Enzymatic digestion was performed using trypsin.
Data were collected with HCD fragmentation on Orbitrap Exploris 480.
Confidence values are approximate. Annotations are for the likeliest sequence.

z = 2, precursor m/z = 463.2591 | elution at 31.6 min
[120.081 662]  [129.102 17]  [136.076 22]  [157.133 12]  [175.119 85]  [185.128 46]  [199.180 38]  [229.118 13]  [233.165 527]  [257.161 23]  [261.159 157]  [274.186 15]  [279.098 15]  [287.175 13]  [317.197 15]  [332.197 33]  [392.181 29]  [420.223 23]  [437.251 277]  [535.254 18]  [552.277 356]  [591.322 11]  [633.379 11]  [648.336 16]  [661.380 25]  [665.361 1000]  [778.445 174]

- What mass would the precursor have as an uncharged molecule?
  Neutral mass = 2 × (m/z − 1.00728) = 924.504 Da.

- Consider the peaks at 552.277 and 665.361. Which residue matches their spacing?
  Observed difference: 113.084. Matching residue: leucine or isoleucine (L/I). Residue mass: 113.084.

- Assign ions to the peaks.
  [(120.081, "F immonium"), (136.076, "Y immonium"), (175.119, "y(1)+"), (229.118, "internal ID"), (233.165, "a(2)+"), (257.161, "y(2)-NH3+"), (261.159, "b(2)+"), (274.186, "y(2)+"), (279.098, "internal DY"), (392.181, "internal IDY"), (420.223, "y(3)-NH3+"), (437.251, "y(3)+"), (535.254, "y(4)-NH3+"), (552.277, "y(4)+"), (648.336, "y(5)-NH3+"), (665.361, "y(5)+"), (778.445, "y(6)+")]

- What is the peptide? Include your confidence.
  FLIDYVR (99%)